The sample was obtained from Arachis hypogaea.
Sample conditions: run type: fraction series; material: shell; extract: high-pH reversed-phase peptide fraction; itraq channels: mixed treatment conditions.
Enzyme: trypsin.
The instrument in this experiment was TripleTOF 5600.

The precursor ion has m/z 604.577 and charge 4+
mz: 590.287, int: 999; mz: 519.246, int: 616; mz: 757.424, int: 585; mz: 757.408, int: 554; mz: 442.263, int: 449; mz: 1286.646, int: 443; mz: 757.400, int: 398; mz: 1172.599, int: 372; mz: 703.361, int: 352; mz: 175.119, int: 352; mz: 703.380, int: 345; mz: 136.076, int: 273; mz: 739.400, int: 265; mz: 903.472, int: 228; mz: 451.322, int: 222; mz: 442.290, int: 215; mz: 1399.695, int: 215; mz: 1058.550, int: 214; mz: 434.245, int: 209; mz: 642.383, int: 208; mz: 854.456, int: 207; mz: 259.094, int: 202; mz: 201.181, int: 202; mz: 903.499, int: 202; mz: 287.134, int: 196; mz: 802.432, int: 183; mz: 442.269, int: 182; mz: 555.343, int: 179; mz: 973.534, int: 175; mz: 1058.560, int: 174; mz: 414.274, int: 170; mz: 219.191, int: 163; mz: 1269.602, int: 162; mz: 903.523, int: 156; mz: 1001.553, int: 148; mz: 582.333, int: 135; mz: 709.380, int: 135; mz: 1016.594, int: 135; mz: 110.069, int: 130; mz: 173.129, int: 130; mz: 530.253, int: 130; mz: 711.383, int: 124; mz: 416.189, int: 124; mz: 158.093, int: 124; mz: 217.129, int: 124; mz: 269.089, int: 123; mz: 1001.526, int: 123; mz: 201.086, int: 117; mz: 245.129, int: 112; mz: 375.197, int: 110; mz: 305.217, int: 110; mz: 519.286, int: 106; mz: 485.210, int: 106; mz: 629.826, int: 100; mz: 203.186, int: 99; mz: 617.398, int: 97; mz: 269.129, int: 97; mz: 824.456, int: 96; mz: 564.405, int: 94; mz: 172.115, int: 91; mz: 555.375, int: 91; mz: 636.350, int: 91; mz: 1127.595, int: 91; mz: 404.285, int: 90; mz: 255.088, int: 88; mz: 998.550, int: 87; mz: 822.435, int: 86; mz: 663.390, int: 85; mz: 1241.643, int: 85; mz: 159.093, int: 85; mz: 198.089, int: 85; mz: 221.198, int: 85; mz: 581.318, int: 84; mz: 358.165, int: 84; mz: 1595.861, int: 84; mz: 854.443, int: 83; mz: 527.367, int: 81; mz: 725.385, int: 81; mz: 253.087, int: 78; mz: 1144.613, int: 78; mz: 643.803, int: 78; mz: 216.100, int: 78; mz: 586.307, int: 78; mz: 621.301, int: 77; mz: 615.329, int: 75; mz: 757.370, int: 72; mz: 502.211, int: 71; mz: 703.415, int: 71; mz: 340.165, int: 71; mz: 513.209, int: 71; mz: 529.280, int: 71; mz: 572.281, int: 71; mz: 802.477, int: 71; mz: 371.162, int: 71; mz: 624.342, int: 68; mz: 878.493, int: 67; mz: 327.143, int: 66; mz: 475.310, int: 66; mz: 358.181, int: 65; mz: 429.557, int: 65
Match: (itraq8)-HLSDPFGNNLLTVIAGSAER
Posterior probability: 0.99
Molecular formula: C99[13C]7H171N30[15N]O33
Theoretical neutral mass: 2414.2861 Da
Backbone bonds with an ion: 15 of 19
Observed mass: 2414.279 Da
Peaks accounted for: y1 = 175.119 | y3 = 375.197 | y5 = 519.246 | y6 = 590.287 | y7 = 703.380 | y8 = 802.432 | y9 = 903.499 | b1 = 442.269 | b3 = 642.383 | b4 = 757.408 | b5 = 854.456 | b6 = 1001.526 | b7 = 1058.560 | b8 = 1172.599 | b9 = 1286.646 | y1-17 = 158.093 | y2-17 = 287.134 | y3-17 = 358.165 | y6-18 = 572.281 | y10-18 = 998.550 | b4-18 = 739.400 | b9-17 = 1269.602 | b12-18 = 1595.861 | a1 = 414.274 | a2 = 527.367 | a6 = 973.534 | int(AE) = 201.086 | int(PF) = 245.129 | int(PFGN) = 416.189 | int(NLLT) = 442.263 | immonium H = 110.069